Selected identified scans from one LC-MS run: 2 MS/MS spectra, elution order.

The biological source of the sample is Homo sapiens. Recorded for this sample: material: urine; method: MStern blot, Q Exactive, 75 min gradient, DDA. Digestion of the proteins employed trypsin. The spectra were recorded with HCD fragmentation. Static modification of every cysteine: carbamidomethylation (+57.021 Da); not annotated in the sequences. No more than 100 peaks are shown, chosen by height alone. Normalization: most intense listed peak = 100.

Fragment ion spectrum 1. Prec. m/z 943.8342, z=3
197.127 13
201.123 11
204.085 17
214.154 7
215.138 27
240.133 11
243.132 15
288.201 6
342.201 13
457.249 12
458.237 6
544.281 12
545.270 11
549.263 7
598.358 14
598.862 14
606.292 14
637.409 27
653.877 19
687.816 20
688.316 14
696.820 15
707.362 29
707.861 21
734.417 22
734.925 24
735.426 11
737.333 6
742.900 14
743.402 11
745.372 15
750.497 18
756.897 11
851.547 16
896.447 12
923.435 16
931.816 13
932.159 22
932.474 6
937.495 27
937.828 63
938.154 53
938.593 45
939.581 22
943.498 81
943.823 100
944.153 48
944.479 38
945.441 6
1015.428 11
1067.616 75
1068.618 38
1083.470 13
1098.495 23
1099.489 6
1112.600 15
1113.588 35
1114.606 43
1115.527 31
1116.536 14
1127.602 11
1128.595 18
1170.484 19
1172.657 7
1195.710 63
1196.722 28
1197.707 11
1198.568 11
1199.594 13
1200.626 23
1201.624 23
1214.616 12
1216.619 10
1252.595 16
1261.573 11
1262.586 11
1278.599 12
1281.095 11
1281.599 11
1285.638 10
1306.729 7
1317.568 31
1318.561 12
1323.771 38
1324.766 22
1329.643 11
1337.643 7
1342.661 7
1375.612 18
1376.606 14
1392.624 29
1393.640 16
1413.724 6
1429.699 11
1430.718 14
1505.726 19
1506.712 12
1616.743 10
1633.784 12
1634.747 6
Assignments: y2 +LR = 288.201, y5 +HLV = 637.409, y6 +L = 750.497, y7 +T = 851.547, y8 +S = 938.593, y9 +E = 1067.616, y10 +K = 1195.710, y10++ = 598.358, y11 +Q = 1323.771, b8++ = 457.249, b10 +SD = 1115.527, b11 +Y = 1278.599, b12 +N = 1392.624, b12++ = 696.820, b13 +I = 1505.726, b14 +Q = 1633.784, y11-NH3 = 1306.729, y11-NH3++ = 653.877, y22-NH3++ = 1285.638, b8-NH3 = 896.447, b10-NH3 = 1098.495, b10-H2O++ = 549.263, b11-NH3 = 1261.573, b12-NH3 = 1375.612, b12-H2O++ = 687.816, b14-NH3 = 1616.743, a2 = 214.154, precursor-H2O+++ = 937.495, precursor-NH3+++ = 937.828, precursor+++ = 943.498, internal TL-H2O = 197.127, internal LS = 201.123, internal TL = 215.138, internal LE = 243.132, y10++ M+1 = 598.862, b12-H2O++ M+1 = 688.316, precursor-NH3+++ M+1 = 938.154, y9 M+1 = 1068.618, b10 M+1 = 1116.536, y10 M+1 = 1196.722, b11-NH3 M+1 = 1262.586, y11 M+1 = 1324.766, b12-NH3 M+1 = 1376.606
Best hit: QLEDGRTLSDYNIQKESTLHLVLR with an M+1 precursor
Match confidence: fairly high
Alternative assignments: -
Formula: C122H202N36O41

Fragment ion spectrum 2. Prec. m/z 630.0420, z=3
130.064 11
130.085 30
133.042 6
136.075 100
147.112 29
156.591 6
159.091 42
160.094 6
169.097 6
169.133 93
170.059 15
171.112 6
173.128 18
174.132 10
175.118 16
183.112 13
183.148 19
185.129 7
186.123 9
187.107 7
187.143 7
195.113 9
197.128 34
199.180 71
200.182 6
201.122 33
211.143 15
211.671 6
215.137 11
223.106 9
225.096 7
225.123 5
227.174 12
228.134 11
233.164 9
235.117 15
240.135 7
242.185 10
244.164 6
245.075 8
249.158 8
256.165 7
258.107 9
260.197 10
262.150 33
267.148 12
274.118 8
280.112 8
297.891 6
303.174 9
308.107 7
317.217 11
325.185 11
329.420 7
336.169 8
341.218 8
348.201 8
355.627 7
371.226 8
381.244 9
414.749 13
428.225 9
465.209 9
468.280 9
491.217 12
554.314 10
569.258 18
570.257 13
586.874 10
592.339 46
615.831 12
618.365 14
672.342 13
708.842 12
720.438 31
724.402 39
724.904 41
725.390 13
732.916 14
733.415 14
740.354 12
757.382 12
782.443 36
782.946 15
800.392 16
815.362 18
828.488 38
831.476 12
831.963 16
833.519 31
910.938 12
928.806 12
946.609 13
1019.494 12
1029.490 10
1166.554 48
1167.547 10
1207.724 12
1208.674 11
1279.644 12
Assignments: y1 +K = 147.112, y2 +I = 260.197, y3 +G = 317.217, y5 +FQ = 592.339, y6 +K = 720.438, y7 +L = 833.519, y8 +L = 946.609, y10 +NF = 1207.724, y12++ +QE = 732.916, y13++ +V = 782.443, y14+++ +P = 554.314, b2 +LL = 227.174, y1-NH3 = 130.085, y12-NH3++ = 724.402, a2 = 199.180, internal PVQ = 325.185, a2 M+1 = 200.182, y12-NH3++ M+1 = 724.904, y12++ M+1 = 733.415, y13++ M+1 = 782.946
Best hit: LLPVQENFLLKFQGIK with an M+1 precursor
Match confidence: fairly high
Alternative assignments: -
Formula: C91H147N21O22
Another precursor seems to contribute: LKEPISSYIFFCFPHIHTIYYGEQR, 5+, precursor 629.92. Ions: y1 = 175.118, b2 = 242.185, y2 = 303.174, b3 = 371.226, b4 = 468.280, y6 = 815.362, y8 = 1029.490, y9 = 1166.554, y10 = 1279.644